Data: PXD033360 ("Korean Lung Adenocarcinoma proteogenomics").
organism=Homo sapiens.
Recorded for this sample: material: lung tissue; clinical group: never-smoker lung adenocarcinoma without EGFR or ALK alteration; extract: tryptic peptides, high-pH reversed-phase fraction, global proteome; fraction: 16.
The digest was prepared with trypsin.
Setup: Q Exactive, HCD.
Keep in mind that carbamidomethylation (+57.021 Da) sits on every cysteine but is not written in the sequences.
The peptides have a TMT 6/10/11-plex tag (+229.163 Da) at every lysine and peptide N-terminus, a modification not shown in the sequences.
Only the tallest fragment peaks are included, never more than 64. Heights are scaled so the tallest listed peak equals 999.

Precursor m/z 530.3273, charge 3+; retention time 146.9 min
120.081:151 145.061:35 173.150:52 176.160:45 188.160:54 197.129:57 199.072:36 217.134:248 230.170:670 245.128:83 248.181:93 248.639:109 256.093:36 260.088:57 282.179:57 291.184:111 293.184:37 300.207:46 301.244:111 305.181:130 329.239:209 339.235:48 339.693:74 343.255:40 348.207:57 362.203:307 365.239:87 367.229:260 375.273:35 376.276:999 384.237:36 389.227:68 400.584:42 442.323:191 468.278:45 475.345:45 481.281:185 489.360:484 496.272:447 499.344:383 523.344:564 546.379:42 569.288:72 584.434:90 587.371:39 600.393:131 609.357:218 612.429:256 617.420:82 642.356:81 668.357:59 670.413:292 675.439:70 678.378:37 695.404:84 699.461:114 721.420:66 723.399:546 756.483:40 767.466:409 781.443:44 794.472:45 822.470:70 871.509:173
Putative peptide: VIGLSGDTQLK [99%]
Theoretical neutral mass: 1587.9602 Da
Mass error: -0.1 ppm
Explained intensity: 40%
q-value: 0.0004
Source protein: Interferon-induced helicase C domain-containing protein 1 (IFIH1, Q9BYX4)
Organism: Homo sapiens
Precursor neutral mass: 1587.960 Da
Explained peaks:
376.276: y1
230.170: whole tag
489.360: y2
499.344: b3
612.429: b4
329.239: b1
442.323: b2
871.509: b7
600.393: y3-NH3
699.461: b5
301.244: a1
584.434: a4
617.420: y3
260.088: internal SGD
756.483: b6